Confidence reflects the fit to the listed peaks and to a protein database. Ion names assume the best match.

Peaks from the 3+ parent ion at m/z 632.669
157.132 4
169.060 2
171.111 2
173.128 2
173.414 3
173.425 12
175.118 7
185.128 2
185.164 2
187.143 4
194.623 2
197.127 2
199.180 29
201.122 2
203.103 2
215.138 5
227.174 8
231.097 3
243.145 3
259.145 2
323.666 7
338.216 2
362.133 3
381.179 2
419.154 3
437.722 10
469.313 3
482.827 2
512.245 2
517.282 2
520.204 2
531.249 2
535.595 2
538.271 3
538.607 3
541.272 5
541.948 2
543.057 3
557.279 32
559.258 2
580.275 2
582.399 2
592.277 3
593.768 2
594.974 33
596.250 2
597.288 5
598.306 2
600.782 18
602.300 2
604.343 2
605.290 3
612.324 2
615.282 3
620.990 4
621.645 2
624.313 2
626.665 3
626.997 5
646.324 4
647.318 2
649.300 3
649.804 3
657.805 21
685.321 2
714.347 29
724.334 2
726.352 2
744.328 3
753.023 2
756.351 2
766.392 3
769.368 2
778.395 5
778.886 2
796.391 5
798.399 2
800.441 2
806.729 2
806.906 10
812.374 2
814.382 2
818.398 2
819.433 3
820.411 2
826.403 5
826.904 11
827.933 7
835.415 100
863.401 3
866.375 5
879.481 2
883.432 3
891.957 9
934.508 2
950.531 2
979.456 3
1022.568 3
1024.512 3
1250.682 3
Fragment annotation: 175.118 = y1+, 194.623 = y3++, 517.282 = y4+, 259.145 = y4++, 646.324 = y5+, 323.666 = y5++, 381.179 = y6++, 437.722 = y7++, 600.782 = y10++, 657.805 = y11++, 714.347 = y12++, 778.395 = y13++, 806.906 = y14++, 538.271 = y14+++, 835.415 = y15++, 557.279 = y15+++, 891.957 = y16++, 594.974 = y16+++, 227.174 = b2+, 469.313 = b5+, 582.399 = b6+, 1022.568 = b10+, 1250.682 = b12+, 744.328 = y6-NH3+, 592.277 = y10-NH3++, 649.300 = y11-NH3++, 798.399 = y14-NH3++, 826.403 = y15-H2O++, 826.904 = y15-NH3++, 883.432 = y16-NH3++, 199.180 = a2+, 626.665 = prec-H2O+++, 626.997 = prec-NH3+++, 171.111 = internal LG, 243.145 = internal GGK, 538.607 = y14+++ M+1, 649.804 = y11-NH3++ M+1
Interpretation: LLGGKLNPNDLDEEGRR (99%)
Modified residues: none
Monoisotopic mass: 1894.9861 Da
Cleavages seen: 13 of 16
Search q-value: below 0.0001
Observed mass: 1894.985 Da
Residues whose order the peaks leave open: P8-D10, G15-R16

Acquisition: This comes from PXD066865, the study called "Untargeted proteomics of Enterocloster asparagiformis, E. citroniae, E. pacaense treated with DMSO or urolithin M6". Protease: trypsin. Spectrometer: Orbitrap Fusion.